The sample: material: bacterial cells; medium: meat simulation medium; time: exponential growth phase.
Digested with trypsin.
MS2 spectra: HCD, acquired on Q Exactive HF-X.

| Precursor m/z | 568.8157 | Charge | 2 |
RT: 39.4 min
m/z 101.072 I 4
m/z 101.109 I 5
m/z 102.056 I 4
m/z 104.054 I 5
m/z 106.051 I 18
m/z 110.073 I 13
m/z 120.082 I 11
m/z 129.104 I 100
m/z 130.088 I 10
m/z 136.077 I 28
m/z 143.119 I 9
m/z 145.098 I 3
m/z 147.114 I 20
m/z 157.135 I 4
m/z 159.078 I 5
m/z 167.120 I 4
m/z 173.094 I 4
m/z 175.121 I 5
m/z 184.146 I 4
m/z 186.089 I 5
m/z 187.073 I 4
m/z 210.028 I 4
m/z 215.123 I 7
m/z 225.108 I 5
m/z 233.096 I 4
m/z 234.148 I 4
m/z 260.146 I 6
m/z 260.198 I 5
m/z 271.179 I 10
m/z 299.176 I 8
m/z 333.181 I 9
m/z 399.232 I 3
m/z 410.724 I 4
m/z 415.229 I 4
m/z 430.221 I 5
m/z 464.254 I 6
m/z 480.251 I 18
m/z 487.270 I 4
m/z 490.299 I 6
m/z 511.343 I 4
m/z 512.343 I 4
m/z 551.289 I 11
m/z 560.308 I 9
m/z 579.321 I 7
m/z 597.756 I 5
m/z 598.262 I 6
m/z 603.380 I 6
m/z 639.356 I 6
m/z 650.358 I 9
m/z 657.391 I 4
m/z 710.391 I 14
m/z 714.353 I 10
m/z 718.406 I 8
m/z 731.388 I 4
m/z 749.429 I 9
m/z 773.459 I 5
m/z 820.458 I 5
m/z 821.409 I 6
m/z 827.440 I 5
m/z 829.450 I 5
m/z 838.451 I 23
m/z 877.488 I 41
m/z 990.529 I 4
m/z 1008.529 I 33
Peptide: KMGAVAVFGEK
Confidence: confident
Modifications: none
Calculated monoisotopic mass: 1135.6060 Da
Mass error: +9.6 ppm
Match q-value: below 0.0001
Peak labels: 101.109 (a1+) | 102.056 (imm. E) | 104.054 (imm. M) | 120.082 (imm. F) | 129.104 (y1-H2O+) | 130.088 (y1-NH3+) | 147.114 (y1+) | 260.146 (b2+) | 299.176 (int(GAVA)) | 333.181 (y3+) | 480.251 (y4+) | 487.270 (b5+) | 560.308 (precursor-NH3++) | 579.321 (y5+) | 650.358 (y6+) | 749.429 (y7+) | 820.458 (y8+) | 877.488 (y9+) | 1008.529 (y10+)